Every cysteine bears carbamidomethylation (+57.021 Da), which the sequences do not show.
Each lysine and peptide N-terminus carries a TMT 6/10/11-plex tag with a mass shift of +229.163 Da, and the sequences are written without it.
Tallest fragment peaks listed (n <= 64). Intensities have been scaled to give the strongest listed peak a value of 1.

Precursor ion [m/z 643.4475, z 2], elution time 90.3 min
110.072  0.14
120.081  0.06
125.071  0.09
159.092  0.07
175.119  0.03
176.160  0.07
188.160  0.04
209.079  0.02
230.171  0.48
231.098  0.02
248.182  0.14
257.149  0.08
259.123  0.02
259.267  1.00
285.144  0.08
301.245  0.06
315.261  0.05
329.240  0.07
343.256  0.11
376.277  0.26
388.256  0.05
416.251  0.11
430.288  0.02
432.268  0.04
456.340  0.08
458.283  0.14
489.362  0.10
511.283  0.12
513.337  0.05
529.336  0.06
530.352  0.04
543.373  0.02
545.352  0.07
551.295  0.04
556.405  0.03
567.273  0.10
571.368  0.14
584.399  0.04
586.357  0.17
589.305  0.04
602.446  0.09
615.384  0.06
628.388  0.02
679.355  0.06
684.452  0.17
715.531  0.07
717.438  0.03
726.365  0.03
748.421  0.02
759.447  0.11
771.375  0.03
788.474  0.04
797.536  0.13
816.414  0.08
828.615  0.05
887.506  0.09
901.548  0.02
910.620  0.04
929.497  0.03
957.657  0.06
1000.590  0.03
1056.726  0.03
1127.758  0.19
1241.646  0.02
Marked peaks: y1 = 376.277, y2 = 489.362, y3 = 602.446, y4 = 715.531, y5 = 828.615, y6 = 957.657, b1 = 329.240, b2 = 458.283, b3 = 571.368, b4 = 684.452, b5 = 797.536, b6 = 910.620, a1 = 301.245, a2 = 430.288, a3 = 543.373, whole tag = 230.171
First choice: VELLLLK
Conf.: confident, 99%
Modifications: only the fixed ones; Monoisotopic mass: 1284.8787 Da; Intensity explained: 32%; Species: Bacillus subtilis; Neutral mass: 1284.880 Da
Probably mixed in: TTLVDQLLHQAGTFR (3+, m/z 643.70): y1 = 175.119, b2 = 432.268, b3 = 545.352, y5 = 551.295, y6 = 679.355, b5 = 759.447, y7 = 816.414, b6 = 887.506, y8 = 929.497, b7 = 1000.590

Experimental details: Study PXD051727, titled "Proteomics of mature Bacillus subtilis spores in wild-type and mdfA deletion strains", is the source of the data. The biological source of the sample is Bacillus subtilis PY79. Sample details: strain: PY79; material: mature spores; extract: high pH reversed-phase peptide fraction; fraction: 7. The proteins underwent trypsin digestion. Source instrument: Orbitrap Fusion.